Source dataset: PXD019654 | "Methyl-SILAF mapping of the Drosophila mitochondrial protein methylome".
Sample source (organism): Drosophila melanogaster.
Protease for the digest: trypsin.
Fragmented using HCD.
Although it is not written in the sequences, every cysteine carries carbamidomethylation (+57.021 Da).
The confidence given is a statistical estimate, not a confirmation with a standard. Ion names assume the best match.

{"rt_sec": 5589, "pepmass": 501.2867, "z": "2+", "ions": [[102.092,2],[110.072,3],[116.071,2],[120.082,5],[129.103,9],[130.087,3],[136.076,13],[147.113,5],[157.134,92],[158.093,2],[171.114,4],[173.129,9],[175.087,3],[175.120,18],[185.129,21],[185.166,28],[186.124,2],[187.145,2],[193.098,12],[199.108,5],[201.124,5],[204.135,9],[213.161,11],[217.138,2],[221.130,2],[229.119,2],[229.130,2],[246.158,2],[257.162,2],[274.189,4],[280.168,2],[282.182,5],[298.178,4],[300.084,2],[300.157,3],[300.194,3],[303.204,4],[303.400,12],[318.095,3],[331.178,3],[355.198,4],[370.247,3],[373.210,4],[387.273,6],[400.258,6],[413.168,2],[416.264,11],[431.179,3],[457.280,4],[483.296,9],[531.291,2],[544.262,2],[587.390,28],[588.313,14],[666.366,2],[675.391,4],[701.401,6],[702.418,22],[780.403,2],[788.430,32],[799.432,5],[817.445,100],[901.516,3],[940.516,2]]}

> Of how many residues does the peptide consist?
The peptide has 9 residues.

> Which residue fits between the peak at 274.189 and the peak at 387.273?
Measured gap 113.084 versus residue mass 113.084: a match to leucine or isoleucine (L/I).

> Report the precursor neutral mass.
Neutral mass: 1000.559 Da; formula: (m/z − 1.00728) × 2.

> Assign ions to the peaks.
175.120  y1
274.189  y2
387.273  y3
587.390  y5
702.418  y6
817.445  y7
185.129  b2
300.157  b3
158.093  y1-NH3
257.162  y2-NH3
370.247  y3-NH3
799.432  y7-H2O
157.134  a2
173.129  internal-SL-CO
185.166  internal-LV-CO
201.124  internal-SL
213.161  internal-LV
229.119  internal-ID
300.084  internal-DDS-H2O
318.095  internal-DDS
431.179  internal-IDDS

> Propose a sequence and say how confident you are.
AIDDSLLVR (prob. 0.99)

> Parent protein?
Adenylate kinase 2 (Ak2, Q9U915), residues 132 to 140.